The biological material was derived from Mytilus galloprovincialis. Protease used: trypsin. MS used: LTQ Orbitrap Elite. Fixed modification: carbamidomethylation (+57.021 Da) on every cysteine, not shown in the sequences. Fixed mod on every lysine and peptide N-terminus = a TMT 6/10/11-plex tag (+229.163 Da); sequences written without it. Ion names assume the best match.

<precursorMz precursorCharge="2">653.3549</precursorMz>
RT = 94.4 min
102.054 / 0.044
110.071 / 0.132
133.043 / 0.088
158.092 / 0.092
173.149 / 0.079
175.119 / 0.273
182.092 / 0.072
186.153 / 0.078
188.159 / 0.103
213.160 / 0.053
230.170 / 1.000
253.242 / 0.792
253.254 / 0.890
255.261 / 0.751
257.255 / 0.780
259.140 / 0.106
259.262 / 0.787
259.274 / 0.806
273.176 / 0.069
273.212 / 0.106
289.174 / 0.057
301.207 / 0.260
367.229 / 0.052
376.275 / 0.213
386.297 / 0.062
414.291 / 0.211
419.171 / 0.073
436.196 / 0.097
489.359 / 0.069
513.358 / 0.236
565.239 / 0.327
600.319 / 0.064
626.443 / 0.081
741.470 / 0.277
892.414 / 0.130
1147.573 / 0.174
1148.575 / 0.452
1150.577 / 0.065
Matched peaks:
y1+ +R 175.12
y3+ +CT 436.20
y4+ +E 565.24
y7+ +VLD 892.41
b1+ +A 301.21
b2+ +I 414.29
b3+ +V 513.36
b4+ +L 626.44
b5+ +D 741.47
y1-NH3+ 158.09
y2-NH3+ 259.14
y3-NH3+ 419.17
a1+ 273.21
a2+ 386.30
E immonium 102.05
C(cam) immonium 133.04
cleaved tag 230.17
Candidates:
1. AIVLDECTR | very strong
Chemical formula: C52[13C]4H97N14[15N]O18S
Calculated mass: 1304.6961 Da
Mass error: -0.7 ppm
Bond coverage: 7 of 8
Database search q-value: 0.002
Protein match: Low-density lipoprotein receptor-related protein 1 (Alpha-2-macroglobulin receptor) (MGAL_10B063281, A0A8B6EE81)
Species: Mytilus galloprovincialis
Stretches of unproven order: C7-T8